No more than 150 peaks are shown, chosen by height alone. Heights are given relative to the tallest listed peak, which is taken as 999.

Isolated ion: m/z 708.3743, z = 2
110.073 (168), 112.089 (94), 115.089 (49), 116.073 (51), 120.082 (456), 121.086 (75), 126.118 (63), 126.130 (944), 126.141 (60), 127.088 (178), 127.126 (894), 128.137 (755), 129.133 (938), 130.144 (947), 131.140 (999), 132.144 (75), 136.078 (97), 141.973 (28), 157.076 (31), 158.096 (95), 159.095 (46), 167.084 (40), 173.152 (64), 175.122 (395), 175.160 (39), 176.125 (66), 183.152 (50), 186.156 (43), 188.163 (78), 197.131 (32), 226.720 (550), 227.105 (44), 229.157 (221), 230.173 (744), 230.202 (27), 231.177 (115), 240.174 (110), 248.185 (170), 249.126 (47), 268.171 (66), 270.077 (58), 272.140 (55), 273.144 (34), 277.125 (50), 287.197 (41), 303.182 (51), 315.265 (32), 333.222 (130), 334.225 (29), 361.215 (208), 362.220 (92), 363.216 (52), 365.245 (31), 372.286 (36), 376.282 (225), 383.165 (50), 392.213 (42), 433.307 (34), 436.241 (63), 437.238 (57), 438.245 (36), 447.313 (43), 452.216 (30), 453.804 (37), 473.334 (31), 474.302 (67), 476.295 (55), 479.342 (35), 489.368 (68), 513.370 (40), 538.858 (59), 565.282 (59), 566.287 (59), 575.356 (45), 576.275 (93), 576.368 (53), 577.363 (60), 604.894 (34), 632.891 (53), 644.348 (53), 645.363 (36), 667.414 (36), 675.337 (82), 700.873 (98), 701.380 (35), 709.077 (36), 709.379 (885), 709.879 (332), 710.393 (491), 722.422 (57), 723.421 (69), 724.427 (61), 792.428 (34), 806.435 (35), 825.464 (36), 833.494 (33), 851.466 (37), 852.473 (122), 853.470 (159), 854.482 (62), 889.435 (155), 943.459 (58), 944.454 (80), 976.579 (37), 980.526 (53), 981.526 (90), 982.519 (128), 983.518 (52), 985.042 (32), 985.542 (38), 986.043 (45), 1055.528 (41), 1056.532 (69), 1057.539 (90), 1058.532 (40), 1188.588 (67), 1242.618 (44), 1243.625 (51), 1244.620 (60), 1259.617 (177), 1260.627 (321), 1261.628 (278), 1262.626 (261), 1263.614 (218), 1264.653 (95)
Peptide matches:
- (tmt)-MITFEEFNR	99%
Elemental formula: C61[13C]4H99N14[15N]O18S | Error: +15.7 ppm | Intensity explained: 48% | Cleavages seen: 7 of 8 | Observed mass: 1414.734 Da | Order not shown by the fragments: F7-N8
What each peak is: 131.140 is reporter ion; 130.144 is reporter ion; 126.130 is reporter ion; 129.133 is reporter ion; 127.126 is reporter ion; 128.137 is reporter ion; 230.173 is whole tag; 120.082 is imm F; 175.122 is y1+; 361.215 is b1+; 333.222 is a1+; 231.177 is whole tag M+1; 158.096 is y1-NH3+; 112.089 is imm R-NH3; 362.220 is b1+ M+1; 132.144 is reporter ion M+1; 121.086 is imm F M+1; 474.302 is b2+; 176.125 is y1+ M+1; 126.118 is reporter ion; 436.241 is y3+; 565.282 is y4+; 722.422 is b4+; 272.140 is y2-NH3+; 575.356 is b3+; 1055.528 is y8+; 851.466 is b5+; 334.225 is a1+ M+1

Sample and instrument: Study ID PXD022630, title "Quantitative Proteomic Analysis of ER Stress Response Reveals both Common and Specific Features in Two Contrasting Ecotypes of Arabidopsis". The analysed material came from Arabidopsis thaliana. Sample details: material: whole seedlings. Proteolytic enzyme: trypsin. The spectra come from Q Exactive, and fragmentation was by HCD.